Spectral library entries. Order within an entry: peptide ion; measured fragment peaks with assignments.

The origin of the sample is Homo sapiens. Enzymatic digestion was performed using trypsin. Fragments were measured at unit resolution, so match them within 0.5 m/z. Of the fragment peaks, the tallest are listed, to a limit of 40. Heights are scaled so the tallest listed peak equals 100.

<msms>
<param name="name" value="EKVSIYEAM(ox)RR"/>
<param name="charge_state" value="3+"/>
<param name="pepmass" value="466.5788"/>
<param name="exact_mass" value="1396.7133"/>
<mz>222.15 223.25 240.03 241.08 243.37 275.30 313.91 321.35 339.33 378.39 385.44 386.96 389.48 421.54 423.99 439.48 454.75 457.31 458.33 460.53 477.82 521.54 538.88 539.75 571.07 579.13 603.46 634.86 635.53 640.10 648.65 674.43 749.66 754.36</mz>
<intensity>4.66 1.50 5.81 1.28 1.28 1.70 1.39 2.33 5.68 1.82 2.35 7.32 1.79 10.30 3.87 49.17 12.22 100.00 6.57 4.75 5.47 33.25 8.20 5.86 56.64 1.20 1.07 4.39 4.13 1.02 1.02 1.61 1.80 1.30</intensity>
<assignment>"" "" "" "" "" "" "" "" "b(3)-H2O+" "" "" "" "" "y(6)++" "" "" "" "" "" "" "y(7)++" "y(8)++" "" "" "y(9)++" "" "" "y(10)++" "" "" "" "" "" ""</assignment>
</msms>
Chance of being right: 98%

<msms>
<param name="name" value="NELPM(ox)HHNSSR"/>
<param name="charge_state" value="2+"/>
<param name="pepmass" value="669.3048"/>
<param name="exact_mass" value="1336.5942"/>
<mz>304.37 307.17 329.09 357.18 459.34 463.19 473.95 482.62 489.40 491.24 492.24 515.82 547.81 548.79 554.08 580.06 600.20 614.82 621.35 629.02 637.57 650.83 651.98 660.03 660.88 737.24 738.38 746.31 788.88 794.03 820.45 875.33 917.43 940.79 948.35 981.45 982.44 983.34 1097.00 1191.52</mz>
<intensity>3.46 4.65 5.66 13.77 14.07 5.30 5.95 6.39 4.39 39.87 18.53 16.39 26.56 19.40 6.04 8.21 17.65 16.71 22.45 21.98 100.00 31.52 44.75 15.70 41.16 7.18 4.60 3.27 4.61 4.09 3.13 3.40 9.36 7.65 5.08 23.40 7.95 10.74 4.26 3.59</intensity>
<assignment>"" "" "a(3)+" "b(3)+" "" "y(4)+" "" "" "" "y(8)++" "" "" "y(9)++" "" "" "" "y(5)+" "" "" "" "" "" "" "parent-H2O++" "" "y(6)+" "" "" "" "" "" "b(7)+" "" "" "" "y(8)+" "y(8)+ 13C" "" "" ""</assignment>
</msms>
Chance of being right: 99%